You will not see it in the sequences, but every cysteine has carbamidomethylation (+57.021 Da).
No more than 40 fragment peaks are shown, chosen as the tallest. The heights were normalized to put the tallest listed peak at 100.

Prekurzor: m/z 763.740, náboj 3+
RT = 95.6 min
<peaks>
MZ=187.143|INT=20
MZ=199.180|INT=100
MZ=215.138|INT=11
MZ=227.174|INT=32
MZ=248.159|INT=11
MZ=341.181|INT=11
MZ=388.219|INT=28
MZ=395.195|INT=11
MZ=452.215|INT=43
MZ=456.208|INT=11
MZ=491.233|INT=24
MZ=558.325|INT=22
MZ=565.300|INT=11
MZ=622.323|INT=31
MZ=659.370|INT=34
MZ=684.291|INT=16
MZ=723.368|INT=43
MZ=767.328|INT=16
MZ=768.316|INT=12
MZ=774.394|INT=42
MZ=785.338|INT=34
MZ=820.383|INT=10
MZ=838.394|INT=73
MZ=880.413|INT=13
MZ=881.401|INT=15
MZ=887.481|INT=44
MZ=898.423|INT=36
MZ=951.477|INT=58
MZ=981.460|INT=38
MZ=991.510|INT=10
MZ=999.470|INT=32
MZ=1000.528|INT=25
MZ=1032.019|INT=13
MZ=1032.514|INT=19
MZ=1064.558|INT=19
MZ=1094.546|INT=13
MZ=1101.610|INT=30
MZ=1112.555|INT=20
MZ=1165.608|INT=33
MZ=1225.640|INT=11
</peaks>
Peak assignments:
mz,ion
248.159,y(2)
395.195,y(3)
452.215,y(4)
565.300,y(5)
622.323,y(6)
723.368,y(7)
838.394,y(8)
951.477,y(9)
1064.558,y(10)
1165.608,y(11)
1032.019,y(19)++
227.174,b(2)
1225.640,b(11)
388.219,y(4)-CH4SO
558.325,y(6)-CH4SO
659.370,y(7)-CH4SO
774.394,y(8)-CH4SO
820.383,y(8)-H2O
887.481,y(9)-CH4SO
1101.610,y(11)-CH4SO
199.180,a(2)
187.143,internal TL-CO
215.138,internal TL
341.181,internal PDK
456.208,internal PDKD
684.291,internal PDKDNN
1032.514,y(19)++ isotope
Matches:
1) IIPDKDNNTLTIIDTGIGM(+15.99)TK	near certain
Modified residues: oxidation on M19; Formula: C98H169N25O35S; Calculated mass: 2288.1934 Da; Share of listed intensity explained: 73%; Cleavages seen: 11 of 20; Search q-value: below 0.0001; Protein match: HSP90A (MEDL_57432, A0A8S3UNI6); Residues: 333-353; Order taken from the database: P3-L10, T20-K21

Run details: The sample was taken from Mytilus edulis. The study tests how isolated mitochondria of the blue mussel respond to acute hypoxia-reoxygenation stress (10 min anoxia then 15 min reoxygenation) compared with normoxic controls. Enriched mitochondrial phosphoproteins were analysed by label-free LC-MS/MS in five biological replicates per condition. Recorded for this sample: material: digestive gland mitochondria; extract: phosphoprotein enrichment; treatment: normoxic control. Proteolysis was carried out with trypsin. Mass spectrometer used: Q Exactive.